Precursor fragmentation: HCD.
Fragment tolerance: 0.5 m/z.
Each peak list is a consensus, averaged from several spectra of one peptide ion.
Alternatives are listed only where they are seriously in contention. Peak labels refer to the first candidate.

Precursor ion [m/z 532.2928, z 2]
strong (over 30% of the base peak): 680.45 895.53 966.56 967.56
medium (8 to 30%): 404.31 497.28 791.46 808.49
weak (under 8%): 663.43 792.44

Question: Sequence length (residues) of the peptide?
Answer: Residues: 10.

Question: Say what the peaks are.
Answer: 404.31 y4, 680.45 y6, 808.49 y7, 895.53 y8, 966.56 y9, 497.28 b5, 663.43 y6-NH3, 791.46 y7-NH3, 967.56 y9 13C

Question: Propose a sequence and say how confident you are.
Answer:
* PASQIYVASK (confidence 99%)

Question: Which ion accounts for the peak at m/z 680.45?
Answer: m/z 680.45 corresponds to y6, i.e. the last 6 residues (IYVASK), charge 1+.